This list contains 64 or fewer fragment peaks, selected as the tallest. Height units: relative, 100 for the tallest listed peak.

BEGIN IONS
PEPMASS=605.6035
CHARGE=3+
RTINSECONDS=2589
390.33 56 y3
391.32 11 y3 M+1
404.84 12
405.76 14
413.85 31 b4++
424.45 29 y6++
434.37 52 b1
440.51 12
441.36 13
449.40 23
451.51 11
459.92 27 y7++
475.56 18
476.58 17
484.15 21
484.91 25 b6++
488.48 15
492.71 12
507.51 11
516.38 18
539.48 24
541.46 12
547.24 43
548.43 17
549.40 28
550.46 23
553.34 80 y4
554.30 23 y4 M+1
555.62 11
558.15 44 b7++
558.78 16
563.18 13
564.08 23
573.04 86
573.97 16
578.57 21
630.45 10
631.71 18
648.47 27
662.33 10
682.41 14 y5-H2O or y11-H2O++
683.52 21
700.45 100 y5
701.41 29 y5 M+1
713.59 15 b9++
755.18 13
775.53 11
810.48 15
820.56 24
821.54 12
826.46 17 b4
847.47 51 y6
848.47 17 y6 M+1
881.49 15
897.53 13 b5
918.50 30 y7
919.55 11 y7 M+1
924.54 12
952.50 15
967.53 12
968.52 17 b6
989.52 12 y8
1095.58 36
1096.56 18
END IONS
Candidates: {"(+304.21)-EM(+31.99)NDAAM(+15.99)FYTNR": 0.85}
Modifications: an iTRAQ 8-plex tag on the N-terminus, dioxidation on M2 and oxidation on M7
Formula: C68[13C]7H115N20[15N]O27S2
Intensity explained: 47%
Bond coverage: 7 of 11
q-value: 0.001
Protein match: Adenylyl cyclase-associated protein 1 (Cap1, Q08163)
Protein positions: 155-166
Order not fixed by the main ion series: M2-D4, T10-R12

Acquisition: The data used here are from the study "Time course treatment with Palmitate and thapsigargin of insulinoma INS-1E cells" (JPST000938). Sample: Rattus rattus. Sample conditions: material: INS-1E insulinoma cells; strain: INS-1E. Proteins were subjected to digestion with trypsin. The peptide ions were fragmented by CID; the mass spectrometer was LTQ Orbitrap Velos. Fragment masses are of low resolution, good to about 0.5 m/z.